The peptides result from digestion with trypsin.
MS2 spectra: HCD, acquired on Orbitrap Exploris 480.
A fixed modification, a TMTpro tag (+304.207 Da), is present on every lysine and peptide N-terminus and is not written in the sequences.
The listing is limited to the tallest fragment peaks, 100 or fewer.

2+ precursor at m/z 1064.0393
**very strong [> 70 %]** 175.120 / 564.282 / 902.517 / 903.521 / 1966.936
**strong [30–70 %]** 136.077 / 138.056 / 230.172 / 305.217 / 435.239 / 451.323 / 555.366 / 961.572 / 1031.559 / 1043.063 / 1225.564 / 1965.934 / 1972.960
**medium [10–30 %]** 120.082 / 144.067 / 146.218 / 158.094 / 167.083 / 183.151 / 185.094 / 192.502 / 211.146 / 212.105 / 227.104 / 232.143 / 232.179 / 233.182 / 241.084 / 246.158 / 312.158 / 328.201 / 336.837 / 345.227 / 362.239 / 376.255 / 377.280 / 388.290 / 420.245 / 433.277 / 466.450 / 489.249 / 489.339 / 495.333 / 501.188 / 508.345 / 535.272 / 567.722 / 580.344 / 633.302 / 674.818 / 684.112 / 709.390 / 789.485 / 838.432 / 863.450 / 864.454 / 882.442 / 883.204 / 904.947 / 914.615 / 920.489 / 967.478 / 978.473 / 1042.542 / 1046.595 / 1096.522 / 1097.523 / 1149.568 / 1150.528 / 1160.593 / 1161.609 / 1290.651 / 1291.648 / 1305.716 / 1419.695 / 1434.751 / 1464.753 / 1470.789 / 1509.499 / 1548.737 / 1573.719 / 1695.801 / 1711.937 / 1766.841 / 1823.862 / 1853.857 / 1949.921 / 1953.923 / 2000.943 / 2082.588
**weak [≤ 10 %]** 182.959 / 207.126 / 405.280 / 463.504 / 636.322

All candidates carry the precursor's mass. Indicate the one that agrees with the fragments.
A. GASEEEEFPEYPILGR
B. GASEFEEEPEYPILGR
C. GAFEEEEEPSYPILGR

Answer: C

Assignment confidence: 99%
Peak identities: 175.120 -> y1 | 232.143 -> y2 | 345.227 -> y3 | 555.366 -> y5 | 902.517 -> y8 | 1031.559 -> y9 | 362.239 -> b1 | 433.277 -> b2 | 580.344 -> b3 | 709.390 -> b4 | 838.432 -> b5 | 967.478 -> b6 | 1096.522 -> b7 | 1225.564 -> b8 | 158.094 -> y1-NH3 | 328.201 -> y3-NH3 | 636.322 -> y11-H2O++ | 405.280 -> a2 | 120.082 -> imm F | 136.077 -> imm Y | 305.217 -> whole tag | 903.521 -> y8 13C